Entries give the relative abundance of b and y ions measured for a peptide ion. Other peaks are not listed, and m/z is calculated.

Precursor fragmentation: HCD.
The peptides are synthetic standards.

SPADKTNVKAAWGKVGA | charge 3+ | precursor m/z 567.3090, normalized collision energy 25
#1 [147.08] 151 <y2>
#2 [185.09] 436 <b2>
#3 [246.14] 224 <y3>
#4 [256.13] 185 <b3>
#5 [309.17] 62 <y6²⁺>
#6 [371.16] 253 <b4>
#7 [374.24] 48 <y4>
#8 [380.21] 50 <y8²⁺>
#9 [407.21] 59 <b8²⁺>
#10 [431.26] 458 <y5>
#11 [444.26] 321 <y9²⁺>
#12 [471.26] 829 <b9²⁺>
#13 [493.79] 37 <y10²⁺>
#14 [499.25] 96 <b5>
#15 [506.77] 818 <b10²⁺>
#16 [542.29] 793 <b11²⁺>
#17 [601.34] 272 <y12²⁺>
#18 [617.34] 683 <y6>
#19 [635.33] 258 <b12²⁺>
#20 [663.84] 123 <b13²⁺>
#21 [665.39] 344 <y13²⁺>
#22 [688.38] 537 <y7>
#23 [714.34] 95 <b7>
#24 [722.90] 407 <y14²⁺>
#25 [727.89] 562 <b14²⁺>
#26 [758.42] 798 <y15²⁺>
#27 [759.41] 1000 <y8>
#28 [777.43] 143 <b15²⁺>
#29 [805.94] 32 <b16²⁺>
#30 [806.94] 46 <y16²⁺>
#31 [813.41] 516 <b8>
#32 [887.51] 76 <y9>
#33 [941.51] 63 <b9>

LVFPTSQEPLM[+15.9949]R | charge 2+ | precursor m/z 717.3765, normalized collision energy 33
#1 [175.12] 71 <y1>
#2 [213.16] 859 <b2>
#3 [322.15] 17 <y2>
#4 [360.23] 59 <b3>
#5 [395.20] 16 <y6²⁺>
#6 [435.24] 12 <y3>
#7 [438.72] 18 <y7²⁺>
#8 [457.28] 6 <b4>
#9 [489.24] 17 <y8²⁺>
#10 [532.29] 372 <y4>
#11 [537.77] 1000 <y9²⁺>
#12 [611.30] 567 <y10²⁺>
#13 [661.33] 166 <y5>
#14 [789.39] 116 <y6>
#15 [876.42] 298 <y7>
#16 [902.46] 6 <b8>
#17 [977.47] 264 <y8>
#18 [1074.52] 593 <y9>
#19 [1221.59] 116 <y10>
#20 [1320.66] 7 <y11>

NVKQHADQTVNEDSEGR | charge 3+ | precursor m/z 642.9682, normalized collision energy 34
#1 [175.12] 54 <y1>
#2 [214.12] 162 <b2>
#3 [232.14] 193 <y2>
#4 [304.17] 64 <b5²⁺>
#5 [339.69] 35 <b6²⁺>
#6 [342.21] 18 <b3>
#7 [361.18] 33 <y3>
#8 [397.20] 168 <b7²⁺>
#9 [448.22] 383 <y4>
#10 [461.23] 125 <b8²⁺>
#11 [470.27] 42 <b4>
#12 [511.75] 112 <b9²⁺>
#13 [561.29] 14 <b10²⁺>
#14 [563.24] 304 <y5>
#15 [607.33] 61 <b5>
#16 [618.31] 20 <b11²⁺>
#17 [678.37] 43 <b6>
#18 [692.28] 289 <y6>
#19 [729.32] 72 <y13²⁺>
#20 [793.40] 96 <b7>
#21 [806.33] 1000 <y7>
#22 [848.38] 25 <b15²⁺>
#23 [857.39] 109 <y15²⁺>
#24 [905.40] 284 <y8>
#25 [921.45] 44 <b8>
#26 [1006.44] 182 <y9>
#27 [1022.50] 54 <b9>
#28 [1121.57] 20 <b10>
#29 [1134.50] 58 <y10>
#30 [1249.53] 69 <y11>
#31 [1320.57] 40 <y12>
#32 [1457.63] 18 <y13>

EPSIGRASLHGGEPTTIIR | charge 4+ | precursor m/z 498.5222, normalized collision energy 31
#1 [175.12] 247 <y1>
#2 [201.15] 48 <y3²⁺>
#3 [227.10] 26 <b2>
#4 [251.67] 57 <y4²⁺>
#5 [288.20] 625 <y2>
#6 [350.72] 113 <y6²⁺>
#7 [356.19] 4 <b7²⁺>
#8 [369.20] 14 <b11³⁺>
#9 [388.20] 19 <b12³⁺>
#10 [401.29] 632 <y3>
#11 [472.26] 5 <y9²⁺>
#12 [502.33] 1000 <y4>
#13 [522.29] 135 <y15³⁺>
#14 [524.78] 11 <b10²⁺>
#15 [540.79] 22 <y10²⁺>
#16 [553.29] 6 <b11²⁺>
#17 [559.98] 32 <y16³⁺>
#18 [581.80] 51 <b12²⁺>
#19 [589.00] 112 <y17³⁺>
#20 [603.38] 131 <y5>
#21 [621.35] 31 <y18³⁺>
#22 [646.32] 24 <b13²⁺>
#23 [694.85] 6 <b14²⁺>
#24 [700.44] 83 <y6>
#25 [886.50] 9 <y8>

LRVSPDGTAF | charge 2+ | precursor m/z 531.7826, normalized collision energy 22
#1 [166.09] 715 <y1>
#2 [237.12] 431 <y2>
#3 [270.19] 40 <b2>
#4 [338.17] 25 <y3>
#5 [395.19] 18 <y4>
#6 [413.72] 350 <b8²⁺>
#7 [449.24] 347 <b9²⁺>
#8 [456.29] 109 <b4>
#9 [607.27] 91 <y6>
#10 [668.37] 73 <b6>
#11 [694.30] 18 <y7>
#12 [725.39] 92 <b7>
#13 [793.37] 16 <y8>
#14 [826.44] 723 <b8>
#15 [897.48] 1000 <b9>

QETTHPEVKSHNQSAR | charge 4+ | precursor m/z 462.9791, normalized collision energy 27
#1 [333.19] 141 <y3>
#2 [342.85] 42 <y9³⁺>
#3 [400.19] 100 <y7²⁺>
#4 [418.22] 1000 <y11³⁺>
#5 [461.25] 121 <y4>
#6 [463.90] 363 <y12³⁺>
#7 [464.24] 340 <y8²⁺>
#8 [497.59] 259 <y13³⁺>
#9 [513.78] 185 <y9²⁺>
#10 [531.27] 743 <y14³⁺>
#11 [574.28] 110 <y15³⁺>
#12 [575.29] 162 <y5>
#13 [578.30] 155 <y10²⁺>
#14 [626.82] 851 <y11²⁺>
#15 [799.38] 61 <y7>

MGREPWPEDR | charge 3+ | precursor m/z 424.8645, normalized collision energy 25
#1 [175.12] 64 <y1>
#2 [189.07] 5 <b2>
#3 [237.61] 12 <b4²⁺>
#4 [258.62] 352 <y4²⁺>
#5 [286.14] 51 <b5²⁺>
#6 [290.15] 95 <y2>
#7 [345.17] 13 <b3>
#8 [379.18] 243 <b6²⁺>
#9 [400.19] 4 <y6²⁺>
#10 [419.19] 106 <y3>
#11 [427.70] 19 <b7²⁺>
#12 [474.21] 67 <b4>
#13 [492.22] 3 <b8²⁺>
#14 [516.24] 1000 <y4>
#15 [542.76] 8 <y8²⁺>
#16 [571.27] 357 <b5>
#17 [571.27] 357 <y9²⁺>
#18 [702.32] 10 <y5>
#19 [757.35] 127 <b6>
#20 [799.37] 6 <y6>

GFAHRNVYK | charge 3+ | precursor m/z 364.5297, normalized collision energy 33
#1 [147.11] 1000 <y1>
#2 [205.10] 416 <b2>
#3 [310.18] 409 <y2>
#4 [340.20] 72 <y5²⁺>
#5 [342.17] 181 <b6²⁺>
#6 [391.71] 55 <b7²⁺>
#7 [408.73] 555 <y6²⁺>
#8 [444.25] 576 <y7²⁺>
#9 [523.29] 50 <y4>
#10 [679.39] 195 <y5>

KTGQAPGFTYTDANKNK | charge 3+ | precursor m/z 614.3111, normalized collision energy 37
#1 [131.08] 85 <y2²⁺>
#2 [147.11] 642 <y1>
#3 [261.16] 382 <y2>
#4 [389.25] 182 <y3>
#5 [395.71] 154 <y7²⁺>
#6 [477.24] 346 <y8²⁺>
#7 [486.27] 794 <b5>
#8 [503.29] 260 <y4>
#9 [574.33] 515 <y5>
#10 [640.34] 550 <b7>
#11 [678.33] 173 <y12²⁺>
#12 [689.36] 668 <y6>
#13 [787.41] 529 <b8>
#14 [790.41] 1000 <y7>
#15 [888.46] 524 <b9>
#16 [953.47] 950 <y8>
#17 [1054.52] 235 <y9>
#18 [1355.66] 146 <y12>

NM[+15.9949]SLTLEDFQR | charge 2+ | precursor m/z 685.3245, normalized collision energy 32
#1 [175.12] 132 <y1>
#2 [262.09] 601 <b2>
#3 [303.18] 47 <y2>
#4 [349.12] 177 <b3>
#5 [450.25] 313 <y3>
#6 [462.20] 18 <b4>
#7 [563.25] 24 <b5>
#8 [565.27] 249 <y4>
#9 [676.33] 198 <b6>
#10 [694.32] 424 <y5>
#11 [807.40] 444 <y6>
#12 [908.45] 1000 <y7>
#13 [1021.53] 354 <y8>
#14 [1108.56] 852 <y9>